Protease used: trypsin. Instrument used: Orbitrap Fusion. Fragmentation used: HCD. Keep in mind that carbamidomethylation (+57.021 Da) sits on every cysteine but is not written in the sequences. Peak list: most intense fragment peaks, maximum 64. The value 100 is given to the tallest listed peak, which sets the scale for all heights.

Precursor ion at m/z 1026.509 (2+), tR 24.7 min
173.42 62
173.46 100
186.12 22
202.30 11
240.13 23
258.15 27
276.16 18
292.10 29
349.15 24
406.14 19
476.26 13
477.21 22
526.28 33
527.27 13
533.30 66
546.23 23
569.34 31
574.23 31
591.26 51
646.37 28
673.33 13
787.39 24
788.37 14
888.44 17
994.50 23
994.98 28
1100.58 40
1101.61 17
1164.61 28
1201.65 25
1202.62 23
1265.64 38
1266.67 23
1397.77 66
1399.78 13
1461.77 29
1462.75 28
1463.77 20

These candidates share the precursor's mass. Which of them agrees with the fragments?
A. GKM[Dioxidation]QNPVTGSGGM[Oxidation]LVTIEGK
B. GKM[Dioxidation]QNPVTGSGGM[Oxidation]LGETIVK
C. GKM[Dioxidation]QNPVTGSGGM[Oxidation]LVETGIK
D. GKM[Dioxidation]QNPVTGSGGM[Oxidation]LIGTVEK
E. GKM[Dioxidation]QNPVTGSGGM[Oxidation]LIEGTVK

D
Number of matched b and y ions: 10 for A, 10 for B, 10 for C, 13 for D and 11 for E.

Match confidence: 0.90
Peak annotations:
y2: 276.16
y4: 476.26
y5: 533.30
y6: 646.37
y12: 1164.61
y13: 1265.64
y15: 1461.77
b2: 186.12
b3: 349.15
b4: 477.21
b5: 591.26
b7: 787.39
b8: 888.44
y2-H2O: 258.15
y13-CH4SO: 1201.65
y15-CH4SO: 1397.77
b5-NH3: 574.23
M[Dioxidation]QN internal: 406.14